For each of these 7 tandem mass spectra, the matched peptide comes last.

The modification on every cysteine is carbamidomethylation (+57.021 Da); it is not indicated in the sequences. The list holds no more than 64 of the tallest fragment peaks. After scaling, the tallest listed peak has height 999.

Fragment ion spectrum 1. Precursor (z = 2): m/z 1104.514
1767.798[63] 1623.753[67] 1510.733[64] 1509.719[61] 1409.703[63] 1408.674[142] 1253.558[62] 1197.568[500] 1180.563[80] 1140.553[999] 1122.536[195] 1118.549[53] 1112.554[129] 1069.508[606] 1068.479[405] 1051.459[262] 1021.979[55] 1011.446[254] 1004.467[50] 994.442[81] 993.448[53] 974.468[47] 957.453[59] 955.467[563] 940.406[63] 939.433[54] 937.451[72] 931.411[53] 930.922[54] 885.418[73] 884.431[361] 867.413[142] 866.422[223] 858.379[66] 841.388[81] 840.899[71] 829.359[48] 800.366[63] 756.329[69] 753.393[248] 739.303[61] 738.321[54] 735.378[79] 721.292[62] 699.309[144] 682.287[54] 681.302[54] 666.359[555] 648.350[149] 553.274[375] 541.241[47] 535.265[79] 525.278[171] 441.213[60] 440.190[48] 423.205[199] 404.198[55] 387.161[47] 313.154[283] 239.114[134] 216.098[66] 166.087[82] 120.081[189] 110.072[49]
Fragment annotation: {"110.07": "H immonium", "120.08": "F immonium", "166.09": "y1", "216.10": "int NT", "239.11": "b2", "313.15": "y2", "387.16": "int NTNG", "423.21": "y3-H2O", "440.19": "b5", "441.21": "y3", "525.28": "a6", "535.27": "b11^2", "553.27": "b6", "648.35": "b7-H2O", "666.36": "b7", "681.30": "y6-H2O", "682.29": "y6-NH3", "699.31": "y6", "735.38": "b8-H2O", "753.39": "b8", "800.37": "y7", "840.90": "b18^2", "866.42": "b9-H2O", "884.43": "b9", "937.45": "b10-H2O", "939.43": "b20-H2O^2", "955.47": "b10", "993.45": "y9-H2O", "994.44": "y9-NH3", "1011.45": "y9", "1021.98": "b21^2", "1051.46": "y10-NH3", "1068.48": "y10", "1069.51": "b11", "1112.55": "a12", "1122.54": "b12-H2O", "1140.55": "b12", "1180.56": "b13-NH3", "1197.57": "b13", "1253.56": "y12", "1408.67": "b15", "1509.72": "b16", "1510.73": "b16 13C", "1623.75": "b17", "1767.80": "b19"}
Proposed peptide: HTGSGILSMANAGPNTNGSQFF, firm
Intensity explained: 88%
Measured neutral mass: 2207.013 Da
Stretches of unproven order: H1-T2, G3-G5, P14-N15

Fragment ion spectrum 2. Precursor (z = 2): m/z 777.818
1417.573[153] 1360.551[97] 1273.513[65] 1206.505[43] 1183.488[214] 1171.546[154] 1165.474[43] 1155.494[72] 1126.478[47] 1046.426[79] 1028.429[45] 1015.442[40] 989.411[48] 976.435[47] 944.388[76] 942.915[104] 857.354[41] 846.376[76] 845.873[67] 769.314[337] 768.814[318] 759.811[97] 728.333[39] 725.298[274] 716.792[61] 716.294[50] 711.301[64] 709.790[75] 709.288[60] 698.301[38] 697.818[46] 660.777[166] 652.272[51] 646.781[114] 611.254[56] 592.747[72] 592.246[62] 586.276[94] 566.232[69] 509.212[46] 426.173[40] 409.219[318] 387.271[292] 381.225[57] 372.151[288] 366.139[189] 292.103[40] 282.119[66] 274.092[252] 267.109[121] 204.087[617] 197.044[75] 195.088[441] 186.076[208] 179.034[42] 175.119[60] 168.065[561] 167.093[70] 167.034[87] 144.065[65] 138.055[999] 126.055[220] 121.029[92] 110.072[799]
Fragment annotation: {"110.07": "H immonium", "167.09": "a2", "195.09": "b2", "267.11": "int HE", "282.12": "b3", "372.15": "y3", "426.17": "b5", "509.21": "y4", "566.23": "y5", "592.25": "b13^2", "592.75": "b13^2 13C", "611.25": "b7", "660.78": "b14^2", "709.29": "y15^2", "709.79": "y15^2 13C", "716.29": "b15-H2O^2", "716.79": "b15-NH3^2", "725.30": "b15^2", "768.81": "p-H2O^2", "769.31": "p-H2O^2 13C", "857.35": "y8", "944.39": "y9", "989.41": "b11", "1046.43": "b12", "1155.49": "a13", "1165.47": "b13-H2O", "1183.49": "b13", "1273.51": "y13", "1360.55": "y14", "1417.57": "y15"}
Proposed peptide: HGSGSGQSSGFGHHES, firm
Intensity explained: 45%
Measured neutral mass: 1553.621 Da
Stretches of unproven order: G4-S5, G6-Q7, S9-F11

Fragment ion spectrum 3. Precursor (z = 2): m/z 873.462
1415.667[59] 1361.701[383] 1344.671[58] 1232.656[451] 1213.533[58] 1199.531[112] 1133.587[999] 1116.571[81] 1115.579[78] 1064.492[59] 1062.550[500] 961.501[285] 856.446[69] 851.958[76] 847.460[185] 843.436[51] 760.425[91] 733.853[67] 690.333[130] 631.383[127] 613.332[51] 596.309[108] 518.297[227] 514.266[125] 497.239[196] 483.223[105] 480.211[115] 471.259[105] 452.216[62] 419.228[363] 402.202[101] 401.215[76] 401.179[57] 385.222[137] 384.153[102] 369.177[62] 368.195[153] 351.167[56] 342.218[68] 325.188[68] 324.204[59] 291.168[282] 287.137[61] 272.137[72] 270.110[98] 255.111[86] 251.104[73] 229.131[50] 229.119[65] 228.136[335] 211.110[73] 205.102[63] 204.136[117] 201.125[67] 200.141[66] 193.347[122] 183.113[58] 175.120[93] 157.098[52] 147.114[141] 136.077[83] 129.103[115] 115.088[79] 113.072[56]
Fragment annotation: {"129.10": "y1-H2O", "147.11": "y1", "200.14": "a2", "201.13": "int EV-CO", "204.14": "y2", "211.11": "b2-NH3", "228.14": "b2", "229.12": "int EV", "272.14": "int NR(+0.98)", "287.14": "int R(+0.98)E", "291.17": "y3", "368.20": "b3-NH3", "385.22": "b3", "401.18": "int NR(+0.98)E", "401.22": "y4-H2O", "402.20": "y4-NH3", "419.23": "y4", "497.24": "b4-NH3", "514.27": "b4", "518.30": "y5", "596.31": "b5-NH3", "613.33": "b5", "631.38": "y6", "760.43": "y7", "847.46": "y8", "961.50": "y9", "1062.55": "y10", "1115.58": "y11-H2O", "1116.57": "y11-NH3", "1133.59": "y11", "1232.66": "y12", "1344.67": "y13-NH3", "1361.70": "y13"}
Proposed peptide: LNR(+0.98)EVATNSELVQSGK, firm
Intensity explained: 72%
Measured neutral mass: 1744.909 Da
Stretches of unproven order: L1-N2

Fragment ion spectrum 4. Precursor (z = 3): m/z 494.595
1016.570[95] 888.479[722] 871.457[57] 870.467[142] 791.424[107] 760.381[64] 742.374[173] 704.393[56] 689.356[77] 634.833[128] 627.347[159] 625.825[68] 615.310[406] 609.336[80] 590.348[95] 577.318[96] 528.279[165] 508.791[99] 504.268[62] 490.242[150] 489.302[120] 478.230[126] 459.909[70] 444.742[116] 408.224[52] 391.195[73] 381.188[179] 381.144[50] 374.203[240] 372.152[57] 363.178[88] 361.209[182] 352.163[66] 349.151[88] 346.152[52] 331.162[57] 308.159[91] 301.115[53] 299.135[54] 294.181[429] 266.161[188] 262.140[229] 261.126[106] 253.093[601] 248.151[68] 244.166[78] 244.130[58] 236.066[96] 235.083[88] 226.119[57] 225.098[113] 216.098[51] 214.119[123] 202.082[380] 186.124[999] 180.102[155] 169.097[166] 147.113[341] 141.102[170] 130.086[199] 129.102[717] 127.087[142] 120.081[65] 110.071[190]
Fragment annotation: {"110.07": "H immonium", "129.10": "y1-H2O", "130.09": "y1-NH3", "147.11": "y1", "186.12": "a2", "202.08": "int SN", "214.12": "b2", "216.10": "int NT", "225.10": "int N(+0.98)H-CO", "244.13": "y2-H2O", "253.09": "int N(+0.98)H", "262.14": "y2", "266.16": "int HK", "299.14": "int PSN", "352.16": "int VN(+0.98)H", "361.21": "y3", "381.19": "int N(+0.98)HK", "444.74": "y8^2", "489.30": "y4", "508.79": "y9^2", "528.28": "int PSNTK", "577.32": "y10^2", "590.35": "y5", "625.83": "y11-H2O^2", "627.35": "int PSNTKV", "634.83": "y11^2", "704.39": "y6", "791.42": "y7", "870.47": "y8-H2O", "871.46": "y8-NH3", "888.48": "y8", "1016.57": "y9"}
Proposed peptide: NVN(+0.98)HKPSNTKVDK, firm
Intensity explained: 65%
Measured neutral mass: 1480.763 Da
Stretches of unproven order: N1-V2

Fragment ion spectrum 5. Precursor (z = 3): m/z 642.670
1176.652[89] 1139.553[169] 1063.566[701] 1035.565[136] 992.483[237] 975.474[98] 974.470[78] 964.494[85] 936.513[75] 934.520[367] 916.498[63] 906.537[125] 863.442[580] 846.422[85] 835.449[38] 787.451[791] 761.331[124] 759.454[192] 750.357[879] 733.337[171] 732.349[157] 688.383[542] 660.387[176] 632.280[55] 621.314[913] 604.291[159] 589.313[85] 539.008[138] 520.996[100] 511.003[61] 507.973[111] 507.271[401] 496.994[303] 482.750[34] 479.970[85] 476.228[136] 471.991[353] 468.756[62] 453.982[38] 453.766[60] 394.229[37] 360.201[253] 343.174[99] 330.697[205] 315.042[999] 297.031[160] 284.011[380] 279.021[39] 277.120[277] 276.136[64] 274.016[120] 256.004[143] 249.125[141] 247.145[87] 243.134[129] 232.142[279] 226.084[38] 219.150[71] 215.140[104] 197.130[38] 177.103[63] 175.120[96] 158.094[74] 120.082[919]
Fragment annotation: {"120.08": "F immonium", "158.09": "y1-NH3", "175.12": "y1", "215.14": "int EL-CO", "219.15": "int VF-CO", "232.14": "y2", "243.13": "int EL", "247.15": "int VF", "249.13": "int FE-CO", "276.14": "int FQ", "277.12": "int FE", "343.17": "y3-NH3", "360.20": "y3", "394.23": "b6^2", "476.23": "b3", "507.27": "y4", "589.31": "b4", "604.29": "y5-NH3", "621.31": "y5", "660.39": "a5", "688.38": "b5", "732.35": "y6-H2O", "733.34": "y6-NH3", "750.36": "y6", "759.45": "a6", "787.45": "b6", "846.42": "y7-NH3", "863.44": "y7", "934.52": "b7", "974.47": "y8-H2O", "992.48": "y8", "1035.57": "a8", "1063.57": "b8", "1139.55": "y9", "1176.65": "b9"}
Proposed peptide: (+42.01)-NYRLVVFELENFQGR, firm
Intensity explained: 70%
Measured neutral mass: 1924.988 Da
Stretches of unproven order: N1-R3

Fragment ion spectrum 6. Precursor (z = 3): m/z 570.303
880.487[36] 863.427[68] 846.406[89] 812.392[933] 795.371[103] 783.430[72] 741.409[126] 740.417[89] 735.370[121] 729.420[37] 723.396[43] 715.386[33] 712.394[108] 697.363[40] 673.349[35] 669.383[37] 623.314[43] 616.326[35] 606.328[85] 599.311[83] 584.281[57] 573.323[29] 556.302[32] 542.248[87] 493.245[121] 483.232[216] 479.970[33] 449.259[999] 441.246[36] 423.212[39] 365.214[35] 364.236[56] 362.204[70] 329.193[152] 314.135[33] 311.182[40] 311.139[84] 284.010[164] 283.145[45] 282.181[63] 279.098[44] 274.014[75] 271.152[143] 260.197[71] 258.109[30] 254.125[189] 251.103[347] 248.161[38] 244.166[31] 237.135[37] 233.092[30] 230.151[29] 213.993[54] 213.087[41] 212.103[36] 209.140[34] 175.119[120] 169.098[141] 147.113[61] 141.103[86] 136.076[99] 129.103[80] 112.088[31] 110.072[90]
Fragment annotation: {"112.09": "R-NH3 immonium", "141.10": "int PA-CO", "169.10": "int PA", "175.12": "y1", "213.09": "int PD", "254.13": "b2-NH3", "271.15": "b2", "282.18": "int PAL", "311.18": "y3-H2O", "314.14": "int PDT", "329.19": "y3", "365.21": "y6^2", "449.26": "y8^2", "483.23": "b4", "542.25": "int PDTLD", "584.28": "b5", "599.31": "y5-NH3", "697.36": "b6", "712.39": "y6-NH3", "729.42": "y6", "783.43": "y7-NH3", "795.37": "b7-NH3", "812.39": "b7", "880.49": "y8-NH3"}
Proposed peptide: NRPDTLDPALMRPGR, firm
Intensity explained: 59%
Measured neutral mass: 1707.887 Da
Stretches of unproven order: N1-R2, P3-D4, P8-A9, L10-R12, P13-G14

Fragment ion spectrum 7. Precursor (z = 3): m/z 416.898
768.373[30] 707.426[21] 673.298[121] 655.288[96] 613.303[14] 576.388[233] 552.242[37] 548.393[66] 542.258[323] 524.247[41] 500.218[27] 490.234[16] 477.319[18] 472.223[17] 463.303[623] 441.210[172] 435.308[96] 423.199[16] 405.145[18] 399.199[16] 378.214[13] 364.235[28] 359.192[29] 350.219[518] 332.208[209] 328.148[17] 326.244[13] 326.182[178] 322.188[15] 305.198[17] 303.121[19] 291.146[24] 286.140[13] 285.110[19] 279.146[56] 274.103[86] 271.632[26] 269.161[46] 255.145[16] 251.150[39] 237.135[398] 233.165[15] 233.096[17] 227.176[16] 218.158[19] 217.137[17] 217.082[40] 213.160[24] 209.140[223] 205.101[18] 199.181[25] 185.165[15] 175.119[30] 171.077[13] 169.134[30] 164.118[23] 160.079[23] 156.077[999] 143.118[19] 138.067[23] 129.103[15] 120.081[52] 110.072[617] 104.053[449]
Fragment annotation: {"104.05": "M immonium", "110.07": "H immonium", "138.07": "y1-H2O", "156.08": "y1", "185.17": "int VI-CO", "199.18": "int II-CO", "205.10": "int MT-CO", "209.14": "a2", "213.16": "int VI", "217.08": "int TD", "227.18": "int II", "233.10": "int MT", "237.14": "b2", "251.15": "y2-H2O", "269.16": "y2", "271.63": "y5^2", "274.10": "int TDG", "286.14": "int DGL", "326.18": "y3", "326.24": "int VII", "328.15": "y6-H2O^2", "332.21": "b3-H2O", "350.22": "b3", "405.15": "int MTDG", "423.20": "y4-H2O", "435.31": "a4", "441.21": "y4", "463.30": "b4", "524.25": "y5-H2O", "542.26": "y5", "548.39": "a5", "576.39": "b5", "655.29": "y6-H2O", "673.30": "y6", "707.43": "b6", "768.37": "y7-H2O"}
Proposed peptide: HVIILMTDGLH, firm
Intensity explained: 90%
Measured neutral mass: 1247.672 Da
Stretches of unproven order: H1-V2

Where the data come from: Origin (species): Homo sapiens. Fragmentation method: HCD.